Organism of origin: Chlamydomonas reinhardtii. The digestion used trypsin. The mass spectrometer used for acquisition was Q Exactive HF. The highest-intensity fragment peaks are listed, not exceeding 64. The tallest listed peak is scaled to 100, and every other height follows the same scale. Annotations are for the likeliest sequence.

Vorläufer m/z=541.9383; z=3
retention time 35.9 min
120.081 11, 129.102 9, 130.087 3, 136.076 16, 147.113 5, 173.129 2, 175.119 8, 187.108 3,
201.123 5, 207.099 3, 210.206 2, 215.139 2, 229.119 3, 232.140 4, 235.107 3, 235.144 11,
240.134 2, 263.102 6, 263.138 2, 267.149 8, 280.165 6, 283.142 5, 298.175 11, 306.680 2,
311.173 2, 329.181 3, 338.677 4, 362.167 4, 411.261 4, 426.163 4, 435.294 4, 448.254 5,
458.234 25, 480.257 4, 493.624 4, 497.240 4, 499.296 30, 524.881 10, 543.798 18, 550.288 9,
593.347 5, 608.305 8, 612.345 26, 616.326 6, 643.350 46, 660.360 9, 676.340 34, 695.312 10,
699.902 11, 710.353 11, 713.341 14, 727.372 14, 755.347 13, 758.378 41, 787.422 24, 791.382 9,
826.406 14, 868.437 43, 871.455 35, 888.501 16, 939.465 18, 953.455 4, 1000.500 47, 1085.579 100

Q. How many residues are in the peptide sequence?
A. The peptide has 14 residues.

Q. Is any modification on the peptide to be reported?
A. None to report.

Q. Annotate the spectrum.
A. y1 (175.119) | y2 (232.140) | y4 (458.234) | y6 (643.350) | y7 (758.378) | y8 (871.455) | y9 (1000.500) | y10^2+ (550.288) | b2 (263.138) | a2 (235.144) | internal FDV (362.167) | internal YFD (426.163) | imm. F (120.081) | imm. Y (136.076)

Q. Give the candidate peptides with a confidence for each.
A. VYFDVEIDGKPEGR
Confidence: high, 99%

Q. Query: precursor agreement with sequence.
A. Since the calculated m/z is 541.9386, the error works out to -0.6 ppm.